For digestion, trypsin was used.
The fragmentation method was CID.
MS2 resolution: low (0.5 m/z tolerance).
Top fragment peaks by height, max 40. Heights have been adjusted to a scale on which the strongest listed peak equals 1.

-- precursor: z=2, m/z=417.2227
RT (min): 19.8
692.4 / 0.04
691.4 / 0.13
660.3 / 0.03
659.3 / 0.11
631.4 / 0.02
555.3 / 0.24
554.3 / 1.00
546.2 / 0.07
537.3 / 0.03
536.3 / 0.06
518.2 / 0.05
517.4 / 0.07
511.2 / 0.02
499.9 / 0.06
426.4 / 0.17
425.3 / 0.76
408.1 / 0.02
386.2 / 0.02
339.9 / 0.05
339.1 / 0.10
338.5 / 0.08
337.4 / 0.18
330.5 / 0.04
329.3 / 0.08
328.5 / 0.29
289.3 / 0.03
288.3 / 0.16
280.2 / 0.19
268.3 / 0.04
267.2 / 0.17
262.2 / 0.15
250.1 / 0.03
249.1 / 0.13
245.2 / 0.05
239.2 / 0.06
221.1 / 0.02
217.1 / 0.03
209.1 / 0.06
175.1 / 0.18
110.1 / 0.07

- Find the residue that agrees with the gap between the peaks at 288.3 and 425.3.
  The gap equals 137.0 and corresponds to histidine (H), which has a residue mass of 137.1.

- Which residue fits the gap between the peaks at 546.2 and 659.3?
  The gap amounts to 113.1; the matching residue is leucine or isoleucine (L/I) at residue mass 113.1.

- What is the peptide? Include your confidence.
  AAHEHIR
Probability: 0.99

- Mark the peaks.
  175.1 (y1) | 288.3 (y2) | 425.3 (y3) | 554.3 (y4) | 691.4 (y5) | 280.2 (b3) | 546.2 (b5) | 659.3 (b6) | 536.3 (y4-H2O) | 337.4 (y5-H2O^2) | 262.2 (b3-H2O) | 631.4 (a6) | 110.1 (H immonium) | 426.4 (y3 13C) | 555.3 (y4 13C) | 660.3 (b6 13C) | 692.4 (y5 13C)